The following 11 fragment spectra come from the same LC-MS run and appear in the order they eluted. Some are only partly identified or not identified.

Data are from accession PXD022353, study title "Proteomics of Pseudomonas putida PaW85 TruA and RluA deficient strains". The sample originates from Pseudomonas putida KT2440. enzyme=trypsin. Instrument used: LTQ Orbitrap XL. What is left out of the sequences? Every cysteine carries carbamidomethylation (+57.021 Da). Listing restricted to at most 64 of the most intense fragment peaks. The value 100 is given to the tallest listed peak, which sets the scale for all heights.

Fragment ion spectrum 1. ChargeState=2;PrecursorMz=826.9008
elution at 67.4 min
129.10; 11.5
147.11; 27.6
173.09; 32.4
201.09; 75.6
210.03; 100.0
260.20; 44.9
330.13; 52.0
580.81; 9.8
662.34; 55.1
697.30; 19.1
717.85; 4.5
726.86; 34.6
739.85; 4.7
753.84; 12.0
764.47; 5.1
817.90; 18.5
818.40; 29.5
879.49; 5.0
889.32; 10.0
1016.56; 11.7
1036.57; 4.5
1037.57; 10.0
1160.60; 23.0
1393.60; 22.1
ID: AEEYGSHDKTFQIK (99%)
Molecular formula: C73H109N19O25
Bond coverage: 8 of 13
Order not fixed by the main ion series: A1-E2, G5-S6, K9-Q12
Labelled peaks: 129.10 y1-18 | 147.11 y1 | 173.09 a2 | 201.09 b2 | 260.20 y2 | 330.13 b3 | 580.81 y10^2 | 662.34 y11^2 | 697.30 b12^2 | 717.85 y12-18^2 | 726.86 y12^2 | 753.84 b13^2 | 764.47 y6 | 817.90 precursor-18^2 | 818.40 precursor-17^2 | 879.49 y7 | 889.32 b8 | 1016.56 y8 | 1160.60 y10 | 1393.60 b12

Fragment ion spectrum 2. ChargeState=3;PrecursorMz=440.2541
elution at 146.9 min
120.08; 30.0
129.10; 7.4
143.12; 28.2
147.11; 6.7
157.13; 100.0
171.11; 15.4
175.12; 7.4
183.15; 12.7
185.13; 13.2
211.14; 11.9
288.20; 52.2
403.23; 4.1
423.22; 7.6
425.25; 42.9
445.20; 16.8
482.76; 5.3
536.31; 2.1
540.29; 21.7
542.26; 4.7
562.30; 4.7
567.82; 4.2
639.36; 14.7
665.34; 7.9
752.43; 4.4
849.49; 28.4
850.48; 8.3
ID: AIGLDPLVHDIR (50%); alternatively AIGIDPLVHDIR (50%)
Labelled peaks (first sequence): 143.12 internal IG-28 | 157.13 a2 | 171.11 internal IG | 175.12 y1 | 183.15 internal PL-28 | 185.13 b2 | 211.14 internal PL | 288.20 y2 | 403.23 y3 | 425.25 y7^2 | 482.76 y8^2 | 540.29 y4 | 567.82 y10^2 | 639.36 y5 | 752.43 y6 | 849.49 y7
Likely co-fragmented peptide: KNSDPLEIFEK (3+), giving 147.11 y1 | 423.22 y3 | 445.20 b4 | 536.31 y4 | 542.26 b5

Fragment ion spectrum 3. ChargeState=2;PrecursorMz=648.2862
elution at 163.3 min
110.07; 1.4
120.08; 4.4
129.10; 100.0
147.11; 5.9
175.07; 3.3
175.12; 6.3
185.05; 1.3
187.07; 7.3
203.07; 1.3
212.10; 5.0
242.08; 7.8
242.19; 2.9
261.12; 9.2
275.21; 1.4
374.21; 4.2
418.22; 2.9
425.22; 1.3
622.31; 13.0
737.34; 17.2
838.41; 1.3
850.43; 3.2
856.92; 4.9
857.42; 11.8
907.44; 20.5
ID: DSGEGLDGFGWR (99%)
Molecular formula: C56H78N16O20
Bond coverage: 6 of 11
Order not fixed by the main ion series: D1-S2, G3-E4, G5-L6, G8-F9, G10-W11
Labelled peaks: 120.08 immonium F | 175.07 a2 | 175.12 y1 | 185.05 b2-18 | 203.07 b2 | 242.08 b3-18 | 418.22 y3 | 622.31 y5 | 737.34 y6 | 907.44 y8

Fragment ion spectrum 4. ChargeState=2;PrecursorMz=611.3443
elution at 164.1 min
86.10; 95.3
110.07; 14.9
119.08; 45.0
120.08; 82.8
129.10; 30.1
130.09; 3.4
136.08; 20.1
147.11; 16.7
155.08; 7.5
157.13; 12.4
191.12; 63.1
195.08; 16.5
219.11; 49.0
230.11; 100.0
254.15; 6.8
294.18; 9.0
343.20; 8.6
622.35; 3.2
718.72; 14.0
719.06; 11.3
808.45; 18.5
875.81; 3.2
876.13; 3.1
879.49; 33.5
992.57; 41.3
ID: TQLASVFNTLK (99%)
Molecular formula: C55H92N14O17
Bond coverage: 5 of 10
Order not fixed by the main ion series: T1-Q2, S5-V6, F7-L10
Labelled peaks: 86.10 immonium L/I | 120.08 immonium F | 129.10 y1-18 | 130.09 y1-17 | 147.11 y1 | 230.11 b2 | 343.20 b3 | 622.35 y5 | 808.45 y7 | 879.49 y8 | 992.57 y9

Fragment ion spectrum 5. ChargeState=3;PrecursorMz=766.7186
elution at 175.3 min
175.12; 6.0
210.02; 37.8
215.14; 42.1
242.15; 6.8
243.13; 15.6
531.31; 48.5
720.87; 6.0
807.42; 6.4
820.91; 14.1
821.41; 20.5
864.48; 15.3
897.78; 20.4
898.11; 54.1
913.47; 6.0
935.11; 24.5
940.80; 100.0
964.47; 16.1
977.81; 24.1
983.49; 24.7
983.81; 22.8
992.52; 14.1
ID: LEQSSLAEYGDIQGYLPMRK (90%)
Molecular formula: C101H160N26O33S
Bond coverage: 7 of 19
Order not fixed by the main ion series: L1-E2, S4-L6, A7-E8, Y9-I12, G14-L16, P17-K20
Labelled peaks: 215.14 a2 | 243.13 b2 | 531.31 y4 | 720.87 y12^2 | 820.91 y14^2 | 821.41 y14^2 13C | 864.48 y7 | 964.47 y17^2 | 992.52 y8

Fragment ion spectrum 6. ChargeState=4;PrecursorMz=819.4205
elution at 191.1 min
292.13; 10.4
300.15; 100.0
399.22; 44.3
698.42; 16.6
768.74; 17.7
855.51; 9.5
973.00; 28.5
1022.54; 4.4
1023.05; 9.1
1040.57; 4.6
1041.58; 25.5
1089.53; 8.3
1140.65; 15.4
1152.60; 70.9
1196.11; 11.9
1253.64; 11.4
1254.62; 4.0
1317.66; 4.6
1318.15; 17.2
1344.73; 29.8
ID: DALVIEGADSPYVNFLVARPDNKDSEAIQK (90%)
Molecular formula: C144H228N38O49
Bond coverage: 8 of 29
Order not fixed by the main ion series: D1-L3, I5-E6, G7-A8, P11-Y12, N14-K30
Labelled peaks: 300.15 b3 | 399.22 b4 | 768.74 y20^3 | 973.00 y17^2 | 1022.54 y18^2 | 1023.05 y18^2 13C | 1152.60 y20^2 | 1196.11 y21^2 | 1253.64 y22^2 | 1317.66 y24^2

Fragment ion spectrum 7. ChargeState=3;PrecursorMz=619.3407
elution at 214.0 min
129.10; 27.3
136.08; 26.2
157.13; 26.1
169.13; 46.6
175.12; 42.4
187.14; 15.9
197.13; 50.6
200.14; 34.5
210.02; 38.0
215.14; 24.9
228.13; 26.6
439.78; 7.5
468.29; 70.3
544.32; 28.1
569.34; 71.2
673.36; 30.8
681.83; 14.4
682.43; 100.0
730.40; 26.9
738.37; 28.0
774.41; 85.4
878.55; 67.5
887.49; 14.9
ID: NLQAFFAGEPVLTPVRP (90%)
Molecular formula: C87H134N22O23
Bond coverage: 5 of 16
Order not fixed by the main ion series: N1-L2, Q3-E9, P10-V11, P14-P17
Labelled peaks: 169.13 internal PV-28 | 187.14 internal LT-28 | 197.13 internal PV | 200.14 a2 | 215.14 internal LT | 228.13 b2 | 439.78 y8^2 | 468.29 y4 | 569.34 y5 | 682.43 y6 | 878.55 y8

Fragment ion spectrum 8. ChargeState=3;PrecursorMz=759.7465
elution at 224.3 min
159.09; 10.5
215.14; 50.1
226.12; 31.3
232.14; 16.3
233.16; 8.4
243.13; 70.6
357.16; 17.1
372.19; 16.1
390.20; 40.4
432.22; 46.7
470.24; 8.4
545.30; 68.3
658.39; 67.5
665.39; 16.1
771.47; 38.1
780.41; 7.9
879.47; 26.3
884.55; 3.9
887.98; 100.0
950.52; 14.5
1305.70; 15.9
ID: ELFIPQMINLQAVDGVSFKK (90%)
Molecular formula: C105H169N25O29S
Bond coverage: 7 of 19
Order not fixed by the main ion series: E1-L2, P5-I8, N9-Q11, A12-V13, G15-K20
Labelled peaks: 215.14 a2 | 226.12 internal PQ | 243.13 b2 | 357.16 internal PQM | 372.19 b3-18 | 390.20 b3 | 470.24 internal IPQM | 665.39 y6 | 780.41 y7 | 879.47 y16-17^2 | 887.98 y16^2 | 950.52 y9 | 1305.70 y12

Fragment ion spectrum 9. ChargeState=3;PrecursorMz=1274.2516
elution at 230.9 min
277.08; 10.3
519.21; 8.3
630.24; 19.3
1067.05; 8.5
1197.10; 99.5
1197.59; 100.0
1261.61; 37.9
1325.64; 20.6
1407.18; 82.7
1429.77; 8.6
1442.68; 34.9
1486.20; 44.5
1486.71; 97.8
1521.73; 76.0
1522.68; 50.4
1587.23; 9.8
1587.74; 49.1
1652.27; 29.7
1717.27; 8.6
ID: EM(ox)IEEMASAYQEPEQVIAWYYKNDQQLNEVR (90%)
Molecular formula: C167H250N42O57S2
Bond coverage: 10 of 30
Order not fixed by the main ion series: E1-M2, I3-E4, P13-R31
Labelled peaks: 277.08 b2 | 519.21 b4 | 630.24 b5-18 | 1197.10 y19^2 | 1261.61 y20^2 | 1325.64 y21^2 | 1407.18 y22^2 | 1442.68 y23^2 | 1486.20 y24^2 | 1486.71 y24^2 13C | 1521.73 y25^2 | 1587.23 y26^2

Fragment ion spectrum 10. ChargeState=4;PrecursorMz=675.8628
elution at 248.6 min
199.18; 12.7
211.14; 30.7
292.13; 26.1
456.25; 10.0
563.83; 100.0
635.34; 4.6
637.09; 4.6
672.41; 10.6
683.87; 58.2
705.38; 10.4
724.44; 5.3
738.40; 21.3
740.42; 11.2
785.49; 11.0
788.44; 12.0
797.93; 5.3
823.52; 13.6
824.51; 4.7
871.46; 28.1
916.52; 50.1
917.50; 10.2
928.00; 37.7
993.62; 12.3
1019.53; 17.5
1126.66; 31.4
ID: VGPTSLYQLFDLPHISQVHVFFR (90%)
Molecular formula: C129H190N32O32
Bond coverage: 8 of 22
Order not fixed by the main ion series: V1-Q8, H14-I15, S16-V18, H19-R23
Labelled peaks: 456.25 y11^3 | 635.34 y10^2 | 683.87 y11^2 | 705.38 y5 | 740.42 y12^2 | 797.93 y13^2 | 871.46 y14^2 | 928.00 y15^2 | 1019.53 y8
Likely co-fragmented peptide: RLGVIGAGVIGLELGSVWAR (3+), giving 724.44 b8 | 788.44 y7 | 823.52 b9 | 993.62 b11

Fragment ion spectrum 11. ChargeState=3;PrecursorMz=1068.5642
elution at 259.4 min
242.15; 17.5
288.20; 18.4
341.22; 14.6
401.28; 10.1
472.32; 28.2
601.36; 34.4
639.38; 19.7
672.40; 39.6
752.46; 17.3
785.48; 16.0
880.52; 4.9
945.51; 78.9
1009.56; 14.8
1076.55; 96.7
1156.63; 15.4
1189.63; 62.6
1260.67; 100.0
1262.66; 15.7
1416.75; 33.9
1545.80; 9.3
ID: AGIVQGLLQEFSLSSQEGVALMCLAEALLR (99%)
Molecular formula: C140H235N37O44S2
Bond coverage: 19 of 29
Order not fixed by the main ion series: A1-I3, Q5-L7, S12-Q16, G18-V19, L29-R30
Labelled peaks: 242.15 b3 | 288.20 y2 | 341.22 b4 | 401.28 y3 | 472.32 y4 | 601.36 y5 | 639.38 b7 | 672.40 y6 | 752.46 b8 | 785.48 y7 | 880.52 b9 | 945.51 y8 | 1009.56 b10 | 1076.55 y9 | 1156.63 b11 | 1189.63 y10 | 1260.67 y11 | 1416.75 y13 | 1545.80 y14